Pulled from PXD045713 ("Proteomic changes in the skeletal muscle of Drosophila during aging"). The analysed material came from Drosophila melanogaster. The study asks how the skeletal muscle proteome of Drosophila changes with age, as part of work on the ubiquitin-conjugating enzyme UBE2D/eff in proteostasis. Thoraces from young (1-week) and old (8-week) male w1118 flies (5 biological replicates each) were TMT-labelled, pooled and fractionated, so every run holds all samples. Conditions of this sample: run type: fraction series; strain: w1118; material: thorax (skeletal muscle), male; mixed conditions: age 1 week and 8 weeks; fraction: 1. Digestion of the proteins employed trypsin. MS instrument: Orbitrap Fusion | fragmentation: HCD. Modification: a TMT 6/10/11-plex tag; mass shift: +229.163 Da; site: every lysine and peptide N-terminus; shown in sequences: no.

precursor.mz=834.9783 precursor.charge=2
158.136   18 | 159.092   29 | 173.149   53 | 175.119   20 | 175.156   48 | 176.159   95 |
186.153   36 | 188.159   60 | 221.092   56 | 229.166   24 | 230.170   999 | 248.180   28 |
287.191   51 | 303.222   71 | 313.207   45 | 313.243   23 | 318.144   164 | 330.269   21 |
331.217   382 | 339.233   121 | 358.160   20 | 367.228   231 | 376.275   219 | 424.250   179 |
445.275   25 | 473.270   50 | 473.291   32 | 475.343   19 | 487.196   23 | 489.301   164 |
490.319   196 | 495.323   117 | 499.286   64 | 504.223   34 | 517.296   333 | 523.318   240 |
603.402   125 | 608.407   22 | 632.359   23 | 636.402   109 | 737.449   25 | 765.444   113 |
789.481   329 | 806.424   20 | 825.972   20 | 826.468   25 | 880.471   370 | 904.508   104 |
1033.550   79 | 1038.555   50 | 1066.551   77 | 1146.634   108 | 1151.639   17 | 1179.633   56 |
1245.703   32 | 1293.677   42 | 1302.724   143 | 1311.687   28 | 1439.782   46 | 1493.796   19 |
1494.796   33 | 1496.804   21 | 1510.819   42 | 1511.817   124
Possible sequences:
1. HGVLEDWLNK | very strong
Bond coverage: 9 of 9
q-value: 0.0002
Neutral mass: 1667.942 Da
Assigned peaks: immonium W 159.092, tag ion 230.170, a1 339.233, int. LED 358.160, b1 367.228, y1 376.275, b2 424.250, y2-NH3 473.291, y2 490.319, a3 495.323, b3 523.318, y3 603.402, a4 608.407, b4 636.402, a5 737.449, b5 765.444, y4 789.481, precursor-H2O^2 825.972, precursor-NH3^2 826.468, b6 880.471, y5 904.508, y6 1033.550, a7 1038.555, b7 1066.551, y7 1146.634, a8 1151.639, b8 1179.633, y8 1245.703, b9 1293.677, y9 1302.724